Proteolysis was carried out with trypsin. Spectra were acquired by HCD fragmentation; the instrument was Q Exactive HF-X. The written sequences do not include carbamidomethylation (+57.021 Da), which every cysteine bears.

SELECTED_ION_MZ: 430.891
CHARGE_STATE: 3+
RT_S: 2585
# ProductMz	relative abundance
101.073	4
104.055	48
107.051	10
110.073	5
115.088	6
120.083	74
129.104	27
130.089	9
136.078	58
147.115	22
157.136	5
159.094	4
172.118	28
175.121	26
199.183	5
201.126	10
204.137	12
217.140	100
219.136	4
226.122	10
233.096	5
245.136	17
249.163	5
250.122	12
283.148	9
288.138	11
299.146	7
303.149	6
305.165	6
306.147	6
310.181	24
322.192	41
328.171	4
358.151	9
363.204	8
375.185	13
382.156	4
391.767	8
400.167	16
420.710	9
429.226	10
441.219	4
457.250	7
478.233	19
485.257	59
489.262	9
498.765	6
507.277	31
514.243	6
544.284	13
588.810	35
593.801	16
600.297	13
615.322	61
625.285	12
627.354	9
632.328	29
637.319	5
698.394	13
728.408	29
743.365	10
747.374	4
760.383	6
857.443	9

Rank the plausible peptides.
1. NYRPQFYFR: almost certain, 99%

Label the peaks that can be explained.
175.121 = y(1), 322.192 = y(2), 485.257 = y(3), 632.328 = y(4), 760.383 = y(5), 857.443 = y(6), 429.226 = y(6)++, 507.277 = y(7)++, 588.810 = y(8)++, 305.165 = y(2)-NH3, 743.365 = y(5)-NH3, 420.710 = y(6)-NH3++, 498.765 = y(7)-NH3++, 514.243 = b(4)-NH3, 250.122 = a(2), 101.073 = imm(Q), 120.083 = imm(F), 136.078 = imm(Y)